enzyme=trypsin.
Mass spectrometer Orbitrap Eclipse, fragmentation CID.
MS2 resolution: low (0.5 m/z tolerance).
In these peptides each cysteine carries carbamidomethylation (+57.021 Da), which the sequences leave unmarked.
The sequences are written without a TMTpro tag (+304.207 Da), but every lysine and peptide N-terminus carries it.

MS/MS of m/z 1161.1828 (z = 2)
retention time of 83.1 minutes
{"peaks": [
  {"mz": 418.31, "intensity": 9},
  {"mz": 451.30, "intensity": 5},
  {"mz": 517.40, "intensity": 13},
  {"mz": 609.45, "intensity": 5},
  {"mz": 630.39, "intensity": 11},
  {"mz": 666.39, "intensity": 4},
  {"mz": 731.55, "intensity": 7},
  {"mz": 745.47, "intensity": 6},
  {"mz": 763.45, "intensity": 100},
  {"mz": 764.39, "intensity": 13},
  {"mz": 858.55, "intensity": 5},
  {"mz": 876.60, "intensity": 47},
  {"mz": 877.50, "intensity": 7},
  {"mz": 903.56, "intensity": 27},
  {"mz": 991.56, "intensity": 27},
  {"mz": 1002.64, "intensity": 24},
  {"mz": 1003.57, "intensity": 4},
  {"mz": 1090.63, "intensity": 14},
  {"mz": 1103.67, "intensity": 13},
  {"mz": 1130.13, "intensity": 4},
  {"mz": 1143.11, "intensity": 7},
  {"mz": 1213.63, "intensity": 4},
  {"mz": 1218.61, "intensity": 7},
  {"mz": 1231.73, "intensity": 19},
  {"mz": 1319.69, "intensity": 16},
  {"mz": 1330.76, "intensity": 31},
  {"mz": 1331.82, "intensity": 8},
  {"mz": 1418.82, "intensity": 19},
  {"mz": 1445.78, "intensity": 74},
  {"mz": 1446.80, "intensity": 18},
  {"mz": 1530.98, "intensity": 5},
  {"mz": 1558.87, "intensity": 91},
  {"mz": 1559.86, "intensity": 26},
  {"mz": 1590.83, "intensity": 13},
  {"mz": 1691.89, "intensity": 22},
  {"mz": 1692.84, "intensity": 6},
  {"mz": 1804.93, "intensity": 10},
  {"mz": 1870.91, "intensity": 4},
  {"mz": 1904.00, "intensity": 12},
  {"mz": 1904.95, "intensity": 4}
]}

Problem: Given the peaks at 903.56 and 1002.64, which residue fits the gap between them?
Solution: A gap of 99.08 fits valine (V), residue mass 99.07.

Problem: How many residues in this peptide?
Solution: Length: 17 residues.

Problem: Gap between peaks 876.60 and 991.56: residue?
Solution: The gap comes to 114.96. The residue that fits is aspartate (D), residue mass 115.03.

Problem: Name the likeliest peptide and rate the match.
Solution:
1. IVITGDVTQVDLPGGTK	confident

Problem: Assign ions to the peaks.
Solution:
451.30: y1
609.45: y3
666.39: y4
763.45: y5
876.60: y6
991.56: y7
1090.63: y8
1218.61: y9
1319.69: y10
1418.82: y11
1590.83: y13
1691.89: y14
1804.93: y15
1904.00: y16
418.31: b1
517.40: b2
630.39: b3
731.55: b4
903.56: b6
1002.64: b7
1103.67: b8
1231.73: b9
1330.76: b10
1445.78: b11
1558.87: b12
1870.91: b16
745.47: y5-H2O
858.55: y6-H2O
1213.63: b9-H2O
1530.98: a12
764.39: y5 13C
877.50: y6 13C
1003.57: b7 13C
1331.82: b10 13C
1446.80: b11 13C
1559.86: b12 13C
1692.84: y14 13C
1904.95: y16 13C

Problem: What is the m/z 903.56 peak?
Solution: What appears at m/z 903.56 is b6, namely the first 6 residues (IVITGD), charge 1+.